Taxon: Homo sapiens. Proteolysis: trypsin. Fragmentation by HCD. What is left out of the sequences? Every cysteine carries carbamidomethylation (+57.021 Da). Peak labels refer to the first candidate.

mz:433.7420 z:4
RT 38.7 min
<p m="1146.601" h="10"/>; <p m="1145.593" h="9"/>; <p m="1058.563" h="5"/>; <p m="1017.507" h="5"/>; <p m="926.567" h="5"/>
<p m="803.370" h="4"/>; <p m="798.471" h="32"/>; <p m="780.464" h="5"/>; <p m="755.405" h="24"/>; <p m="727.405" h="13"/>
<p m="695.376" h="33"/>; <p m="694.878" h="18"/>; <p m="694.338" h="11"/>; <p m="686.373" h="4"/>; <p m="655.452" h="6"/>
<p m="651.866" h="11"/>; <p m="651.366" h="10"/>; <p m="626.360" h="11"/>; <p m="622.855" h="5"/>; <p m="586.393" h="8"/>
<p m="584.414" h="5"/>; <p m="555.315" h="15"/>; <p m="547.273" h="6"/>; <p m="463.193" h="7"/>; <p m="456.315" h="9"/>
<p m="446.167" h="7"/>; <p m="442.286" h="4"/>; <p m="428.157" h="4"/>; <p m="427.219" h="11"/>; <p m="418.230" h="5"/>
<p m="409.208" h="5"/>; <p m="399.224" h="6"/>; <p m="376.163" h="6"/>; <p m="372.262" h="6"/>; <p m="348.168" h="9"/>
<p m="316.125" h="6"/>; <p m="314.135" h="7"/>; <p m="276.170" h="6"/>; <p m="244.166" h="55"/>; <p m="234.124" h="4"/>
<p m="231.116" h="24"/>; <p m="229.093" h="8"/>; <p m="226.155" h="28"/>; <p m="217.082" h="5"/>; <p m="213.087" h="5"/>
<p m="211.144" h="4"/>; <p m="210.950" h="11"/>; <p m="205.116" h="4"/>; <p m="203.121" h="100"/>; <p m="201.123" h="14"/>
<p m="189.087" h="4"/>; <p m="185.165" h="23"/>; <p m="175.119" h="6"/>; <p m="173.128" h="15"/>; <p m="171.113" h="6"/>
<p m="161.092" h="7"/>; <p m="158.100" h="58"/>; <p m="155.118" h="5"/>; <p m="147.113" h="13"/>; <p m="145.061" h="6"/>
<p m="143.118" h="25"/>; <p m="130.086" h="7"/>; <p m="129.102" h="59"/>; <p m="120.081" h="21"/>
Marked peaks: y1 147.113; y2 244.166; y3 372.262; y5 586.393; y7 798.471; y8 926.567; y11++ 622.855; y12++ 651.366; y13++ 694.878; b2 231.116; y1-H2O 129.102; y1-NH3 130.086; y2-H2O 226.155; y7-H2O 780.464; y13-NH3++ 686.373; a2 203.121; int. GGN 229.093; int. PDT 314.135; int. SGGN 316.125; int. GGNF 376.163; int. PDTL 427.219; int. PDTLK 555.315; immonium F 120.081; y12++ M+1 651.866
Peptide matches:
1. MVISGGNFKPDTLKPK: 99%
Elemental formula: C78H130N20O22S | Calculated mass: 1730.9389 Da | Bond coverage: 10 of 15 | Taxon: Homo sapiens | Order taken from the database: M1-V2, G6-F8, P10-D11, T12-L13